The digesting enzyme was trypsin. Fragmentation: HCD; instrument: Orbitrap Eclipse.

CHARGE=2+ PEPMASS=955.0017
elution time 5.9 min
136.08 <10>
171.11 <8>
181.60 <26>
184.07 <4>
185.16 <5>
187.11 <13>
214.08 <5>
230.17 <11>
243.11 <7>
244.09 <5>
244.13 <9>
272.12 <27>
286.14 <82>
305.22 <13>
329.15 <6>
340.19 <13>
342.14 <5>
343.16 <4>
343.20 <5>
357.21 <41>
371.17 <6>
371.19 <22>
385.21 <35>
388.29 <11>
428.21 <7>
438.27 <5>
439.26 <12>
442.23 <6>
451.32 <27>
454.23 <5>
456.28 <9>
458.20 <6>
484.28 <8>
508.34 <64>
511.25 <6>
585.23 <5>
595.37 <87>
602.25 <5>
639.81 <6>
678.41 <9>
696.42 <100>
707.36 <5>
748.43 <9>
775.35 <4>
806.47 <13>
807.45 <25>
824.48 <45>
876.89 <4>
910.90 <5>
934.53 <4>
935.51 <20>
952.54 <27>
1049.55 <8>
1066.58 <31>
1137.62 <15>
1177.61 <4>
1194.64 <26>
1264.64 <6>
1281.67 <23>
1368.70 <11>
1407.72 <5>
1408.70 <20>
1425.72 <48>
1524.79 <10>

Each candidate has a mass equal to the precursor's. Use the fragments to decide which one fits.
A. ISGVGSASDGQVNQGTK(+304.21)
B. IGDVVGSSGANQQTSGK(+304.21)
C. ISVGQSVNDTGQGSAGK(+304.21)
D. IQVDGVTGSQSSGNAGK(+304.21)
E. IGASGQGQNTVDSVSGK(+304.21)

The peptide is IGDVVGSSGANQQTSGK(+304.21) (B). Match counts for b and y ions: 2 for A, 17 for B, 3 for C, 2 for D and 4 for E.

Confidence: 99%
Fragment annotation:
* 171.11 = b2
* 243.11 = int. NQ
* 244.13 = int. VGS
* 272.12 = int. GDV
* 286.14 = b3
* 305.22 = tag ion
* 343.20 = int. VVGS
* 357.21 = a4
* 371.17 = int. NQQ
* 371.19 = int. GDVV
* 385.21 = b4
* 451.32 = y1
* 456.28 = a5
* 484.28 = b5
* 508.34 = y2
* 595.37 = y3
* 678.41 = y4-H2O
* 696.42 = y4
* 806.47 = y5-H2O
* 807.45 = y5-NH3
* 824.48 = y5
* 934.53 = y6-H2O
* 935.51 = y6-NH3
* 952.54 = y6
* 1049.55 = y7-NH3
* 1066.58 = y7
* 1137.62 = y8
* 1177.61 = y9-NH3
* 1194.64 = y9
* 1264.64 = y10-NH3
* 1281.67 = y10
* 1368.70 = y11
* 1407.72 = y12-H2O
* 1408.70 = y12-NH3
* 1425.72 = y12
* 1524.79 = y13